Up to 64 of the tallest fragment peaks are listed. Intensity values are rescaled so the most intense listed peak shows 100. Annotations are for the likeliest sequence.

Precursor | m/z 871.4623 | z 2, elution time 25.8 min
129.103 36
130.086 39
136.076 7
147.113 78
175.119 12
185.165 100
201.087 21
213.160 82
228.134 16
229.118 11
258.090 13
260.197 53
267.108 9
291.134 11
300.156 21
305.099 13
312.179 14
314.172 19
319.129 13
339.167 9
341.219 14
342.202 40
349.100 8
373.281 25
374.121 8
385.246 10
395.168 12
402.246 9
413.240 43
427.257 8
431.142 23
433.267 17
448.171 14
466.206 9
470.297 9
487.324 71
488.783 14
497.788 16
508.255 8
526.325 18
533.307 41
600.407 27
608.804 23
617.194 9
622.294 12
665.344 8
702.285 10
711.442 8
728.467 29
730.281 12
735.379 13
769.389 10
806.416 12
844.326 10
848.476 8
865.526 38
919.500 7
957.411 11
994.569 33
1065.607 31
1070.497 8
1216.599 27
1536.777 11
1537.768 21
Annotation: 147.113 [y1 +K] | 260.197 [y2 +I] | 373.281 [y3 +L] | 487.324 [y4 +N] | 600.407 [y5 +I] | 728.467 [y6 +Q] | 865.526 [y7 +H] | 433.267 [y7 2+] | 994.569 [y8 +E] | 497.788 [y8 2+] | 1065.607 [y9 +A] | 533.307 [y9 2+] | 1216.599 [y10 +C[Trioxidation]] | 608.804 [y10 2+] | 665.344 [y11 2+ +L] | 213.160 [b2 +LV] | 342.202 [b3 +E] | 413.240 [b4 +A] | 526.325 [b5 +L] | 129.103 [y1-H2O] | 130.086 [y1-NH3] | 470.297 [y4-NH3] | 711.442 [y6-NH3] | 488.783 [y8-H2O 2+] | 185.165 [a2] | 385.246 [a4] | 201.087 [internal EA] | 228.134 [internal IN] | 229.118 [internal VE] | 267.108 [internal EH] | 300.156 [internal VEA] | 314.172 [internal EAL] | 341.219 [internal INL] | 395.168 [internal EHQ] | 466.206 [internal AEHQ] | 508.255 [internal EHQI]
Call: LVEALC[Trioxidation]AEHQINLIK [highly likely]
Theoretical neutral mass: 1740.9080 Da; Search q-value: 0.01; Protein's organism: Homo sapiens; Order not shown by the fragments: L1-V2

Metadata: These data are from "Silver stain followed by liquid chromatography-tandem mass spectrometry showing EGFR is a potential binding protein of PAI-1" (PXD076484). The material is from Homo sapiens. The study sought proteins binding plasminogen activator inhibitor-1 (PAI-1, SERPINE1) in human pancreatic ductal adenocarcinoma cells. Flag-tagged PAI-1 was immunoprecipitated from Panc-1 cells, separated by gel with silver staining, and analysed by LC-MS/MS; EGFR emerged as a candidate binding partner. Recorded for this sample: strain: Panc-1; material: pancreatic ductal adenocarcinoma cells; treatment: pull-down with bait Flag-PAI-1; extract: anti-Flag immunoprecipitate. Peptides were generated by digestion with trypsin. Fragmentation: HCD; instrument: Q Exactive Plus.